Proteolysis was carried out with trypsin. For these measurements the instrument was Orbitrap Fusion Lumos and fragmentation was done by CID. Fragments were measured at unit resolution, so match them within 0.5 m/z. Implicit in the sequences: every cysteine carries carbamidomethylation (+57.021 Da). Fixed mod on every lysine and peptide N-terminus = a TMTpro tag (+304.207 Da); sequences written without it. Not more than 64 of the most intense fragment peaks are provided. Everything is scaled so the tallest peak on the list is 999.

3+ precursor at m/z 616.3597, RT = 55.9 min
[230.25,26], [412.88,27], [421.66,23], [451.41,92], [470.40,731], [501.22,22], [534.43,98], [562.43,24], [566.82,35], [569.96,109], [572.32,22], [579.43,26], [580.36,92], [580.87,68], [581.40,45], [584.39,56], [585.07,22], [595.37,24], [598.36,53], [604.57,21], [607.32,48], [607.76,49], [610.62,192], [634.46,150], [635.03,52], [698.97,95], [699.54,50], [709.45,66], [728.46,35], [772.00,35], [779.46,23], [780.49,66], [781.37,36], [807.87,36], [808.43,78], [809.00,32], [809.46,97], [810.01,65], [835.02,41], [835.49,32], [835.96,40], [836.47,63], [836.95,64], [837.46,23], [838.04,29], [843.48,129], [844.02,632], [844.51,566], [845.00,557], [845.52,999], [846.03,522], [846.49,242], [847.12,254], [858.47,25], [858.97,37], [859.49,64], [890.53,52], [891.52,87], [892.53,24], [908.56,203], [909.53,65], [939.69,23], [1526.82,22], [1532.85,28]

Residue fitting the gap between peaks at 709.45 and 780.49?
The observed gap, 71.04, agrees with the residue mass of alanine (A), 71.04.

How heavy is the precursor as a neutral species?
Take the m/z, subtract 1.00728, multiply what remains by 3, and you get 1846.057 Da.

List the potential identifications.
SKDQAEEK (99%)

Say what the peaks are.
451.41 y1 +K, 580.36 y2 +E, 709.45 y3 +E, 780.49 y4 +A, 908.56 y5 +Q, 728.46 y7++ +KD, 412.88 b2++ +SK, 939.69 b3 +D, 470.40 b3++, 534.43 b4++ +Q, 569.96 b5++ +A, 634.46 b6++ +E, 698.97 b7++ +E, 562.43 y2-H2O, 890.53 y5-H2O, 891.52 y5-NH3, 610.62 precursor-H2O+++, 781.37 y4 isotope, 892.53 y5-NH3 isotope, 909.53 y5 isotope

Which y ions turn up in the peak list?
y1, y2, y3, y4, y5 and y7.

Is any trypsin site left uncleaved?
Cleavage was missed after K2, for a total of 1.